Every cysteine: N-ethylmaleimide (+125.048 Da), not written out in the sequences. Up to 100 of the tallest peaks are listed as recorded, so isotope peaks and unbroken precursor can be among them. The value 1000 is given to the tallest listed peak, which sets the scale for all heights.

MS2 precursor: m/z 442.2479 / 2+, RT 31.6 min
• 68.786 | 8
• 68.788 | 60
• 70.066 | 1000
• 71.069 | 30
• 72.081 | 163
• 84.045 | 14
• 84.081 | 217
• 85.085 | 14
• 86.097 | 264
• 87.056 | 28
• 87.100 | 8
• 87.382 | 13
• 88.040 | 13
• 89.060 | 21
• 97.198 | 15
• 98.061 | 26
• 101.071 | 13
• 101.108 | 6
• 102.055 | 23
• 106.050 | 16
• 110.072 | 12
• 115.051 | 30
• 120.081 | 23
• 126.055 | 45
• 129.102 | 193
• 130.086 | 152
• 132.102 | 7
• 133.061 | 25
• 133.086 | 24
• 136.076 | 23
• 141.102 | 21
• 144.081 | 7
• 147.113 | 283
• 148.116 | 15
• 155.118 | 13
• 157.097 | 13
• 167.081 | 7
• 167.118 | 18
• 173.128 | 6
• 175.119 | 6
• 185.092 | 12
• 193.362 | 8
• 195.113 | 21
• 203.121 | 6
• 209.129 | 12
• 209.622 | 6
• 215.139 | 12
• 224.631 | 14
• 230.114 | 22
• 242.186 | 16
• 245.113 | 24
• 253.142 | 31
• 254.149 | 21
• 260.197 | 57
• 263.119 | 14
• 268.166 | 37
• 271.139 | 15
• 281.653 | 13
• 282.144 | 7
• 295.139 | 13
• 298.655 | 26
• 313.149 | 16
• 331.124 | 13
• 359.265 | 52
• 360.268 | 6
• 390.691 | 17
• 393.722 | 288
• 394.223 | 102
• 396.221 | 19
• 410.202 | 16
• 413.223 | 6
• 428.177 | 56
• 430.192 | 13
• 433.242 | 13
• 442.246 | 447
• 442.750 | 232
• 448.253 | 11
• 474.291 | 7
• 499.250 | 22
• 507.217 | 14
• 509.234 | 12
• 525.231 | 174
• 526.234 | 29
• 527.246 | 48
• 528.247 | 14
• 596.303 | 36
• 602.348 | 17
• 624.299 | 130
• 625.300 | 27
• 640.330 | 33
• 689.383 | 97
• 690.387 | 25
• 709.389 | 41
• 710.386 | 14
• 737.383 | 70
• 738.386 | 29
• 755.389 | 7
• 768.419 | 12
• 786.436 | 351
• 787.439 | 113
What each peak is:
| m/z | ion |
|---|---|
| 147.113 | y1 |
| 260.197 | y2 |
| 359.265 | y3 |
| 474.291 | y4 |
| 602.348 | y5 |
| 689.383 | y6 |
| 786.436 | y7 |
| 393.722 | y7^2 |
| 195.113 | b2 |
| 282.144 | b3 |
| 410.202 | b4 |
| 525.231 | b5 |
| 624.299 | b6 |
| 737.383 | b7 |
| 129.102 | y1-H2O |
| 130.086 | y1-NH3 |
| 242.186 | y2-H2O |
| 768.419 | y7-H2O |
| 507.217 | b5-H2O |
| 167.118 | a2 |
| 254.149 | a3 |
| 596.303 | a6 |
| 709.389 | a7 |
| 433.242 | prec-H2O^2 |
| 442.246 | prec^2 |
| 157.097 | int. PS-CO |
| 167.081 | int. PS-H2O |
| 185.092 | int. PS |
| 295.139 | int. PSQ-H2O |
| 313.149 | int. PSQ |
| 331.124 | int. SQD |
| 428.177 | int. PSQD |
| 430.192 | int. SQDV |
| 527.246 | int. PSQDV |
| 640.330 | int. PSQDVL |
| 70.066 | imm P |
| 72.081 | imm V |
| 84.045 | imm Q-NH3 |
| 84.081 | imm K-NH3 |
| 86.097 | imm L/I |
| 88.040 | imm D |
| 101.071 | imm Q |
| 101.108 | imm K |
| 71.069 | imm P 13C |
| 85.085 | imm K-NH3 13C |
| 87.100 | imm L/I 13C |
| 148.116 | y1 13C |
| 360.268 | y3 13C |
| 394.223 | y7^2 13C |
| 442.750 | prec^2 13C |
| 526.234 | b5 13C |
| 528.247 | int. PSQDV 13C |
| 625.300 | b6 13C |
| 690.387 | y6 13C |
| 710.386 | a7 13C |
| 738.386 | b7 13C |
| 787.439 | y7 13C |
Candidate: PPSQDVLK, 99%
Modifications: none | Molecular formula: C39H66N10O13 | Theoretical neutral mass: 882.4811 Da | Bond coverage: 7 of 7 | Organism: Caenorhabditis elegans | Measured neutral mass: 882.481 Da | Residues whose order the peaks leave open: none

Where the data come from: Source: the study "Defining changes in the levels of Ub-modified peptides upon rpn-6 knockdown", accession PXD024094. The sample is from Caenorhabditis elegans. Conditions of this sample: material: whole worms; genotype: wild type; time: day 5 of adulthood; extract: diGly (K-ε-GG) peptide enrichment; treatment: rpn-6 RNAi. The proteins underwent trypsin digestion. Mass spectrometer Q Exactive HF, fragmentation HCD.